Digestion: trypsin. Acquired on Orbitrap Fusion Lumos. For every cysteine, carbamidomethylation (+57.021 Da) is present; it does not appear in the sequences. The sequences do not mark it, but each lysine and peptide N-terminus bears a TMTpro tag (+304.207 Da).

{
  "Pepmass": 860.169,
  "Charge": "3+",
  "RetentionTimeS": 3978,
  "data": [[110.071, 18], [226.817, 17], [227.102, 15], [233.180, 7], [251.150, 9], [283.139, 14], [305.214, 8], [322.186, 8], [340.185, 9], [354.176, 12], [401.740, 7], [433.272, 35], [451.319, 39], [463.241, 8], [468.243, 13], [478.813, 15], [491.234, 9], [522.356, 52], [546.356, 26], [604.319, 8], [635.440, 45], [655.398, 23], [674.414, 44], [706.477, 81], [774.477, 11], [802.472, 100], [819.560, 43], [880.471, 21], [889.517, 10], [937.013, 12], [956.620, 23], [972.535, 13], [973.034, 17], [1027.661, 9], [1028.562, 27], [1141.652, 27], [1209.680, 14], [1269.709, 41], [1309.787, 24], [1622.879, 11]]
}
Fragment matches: [(451.319, "y(1)"), (522.356, "y(2)"), (635.440, "y(3)"), (706.477, "y(4)"), (819.560, "y(5)"), (956.620, "y(6)"), (478.813, "y(6)^2"), (1027.661, "y(7)"), (1309.787, "y(10)"), (655.398, "y(10)^2"), (433.272, "b(1)"), (546.356, "b(2)"), (674.414, "b(3)"), (802.472, "b(4)"), (1028.562, "b(6)"), (1141.652, "b(7)"), (1269.709, "b(8)"), (1622.879, "b(12)"), (880.471, "b(13)^2"), (937.013, "b(14)^2"), (972.535, "b(15)^2"), (774.477, "a(4)"), (227.102, "int(PE)"), (251.150, "int(HL)"), (283.139, "int(PNA)"), (322.186, "int(AHL)"), (340.185, "int(PEI)"), (354.176, "int(QQP)"), (468.243, "int(QPEI)"), (491.234, "int(PNAAH)"), (604.319, "int(PNAAHL)"), (110.071, "immonium H"), (305.214, "intact tag"), (973.034, "b(15)^2 isotope")]
Candidates, best first: {"QLQQPEIQPNAAHLALAK": "very strong"}
Modifications: only the fixed ones; Molecular formula: C103[13C]14H194N28[15N]4O32; Matched intensity: 93%; Backbone bonds with an ion: 14 of 17; Observed mass: 2577.485 Da; Residues whose order the peaks leave open: P5-E6, P9-A11